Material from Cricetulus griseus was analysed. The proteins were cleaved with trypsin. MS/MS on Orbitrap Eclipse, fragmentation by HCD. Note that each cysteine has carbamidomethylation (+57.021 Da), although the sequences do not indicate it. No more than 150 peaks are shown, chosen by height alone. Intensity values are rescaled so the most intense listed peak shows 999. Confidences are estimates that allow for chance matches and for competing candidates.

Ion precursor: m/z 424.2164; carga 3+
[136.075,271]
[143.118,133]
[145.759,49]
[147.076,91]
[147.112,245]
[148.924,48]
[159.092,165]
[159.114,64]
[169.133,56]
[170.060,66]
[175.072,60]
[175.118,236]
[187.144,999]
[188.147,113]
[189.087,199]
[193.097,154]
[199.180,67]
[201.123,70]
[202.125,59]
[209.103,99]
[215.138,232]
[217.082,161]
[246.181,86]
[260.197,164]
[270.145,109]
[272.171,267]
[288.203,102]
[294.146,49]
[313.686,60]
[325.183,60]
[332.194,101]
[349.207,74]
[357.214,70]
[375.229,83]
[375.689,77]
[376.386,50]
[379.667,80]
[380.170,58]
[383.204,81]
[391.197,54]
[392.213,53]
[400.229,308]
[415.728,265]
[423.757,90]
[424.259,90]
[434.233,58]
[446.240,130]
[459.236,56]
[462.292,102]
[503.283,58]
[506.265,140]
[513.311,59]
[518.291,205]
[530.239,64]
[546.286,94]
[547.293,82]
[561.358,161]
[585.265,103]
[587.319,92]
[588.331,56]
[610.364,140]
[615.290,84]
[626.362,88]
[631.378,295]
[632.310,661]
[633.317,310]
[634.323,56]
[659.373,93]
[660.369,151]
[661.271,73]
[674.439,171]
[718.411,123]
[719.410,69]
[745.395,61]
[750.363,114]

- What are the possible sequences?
  GYAHMTPIQPR (99%)

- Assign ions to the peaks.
  y1	175.118
y2	272.171
y3	400.229
y4	513.311
y5	610.364
b6	661.271
b7++	379.667
y3-NH3	383.204
a2	193.097
imm Y	136.075
b7++ isotope	380.170
Likely also present: SSLVITTK (2+), giving y1 147.112, b2 175.072, y3 349.207, y4 462.292, y5 561.358, y6 674.439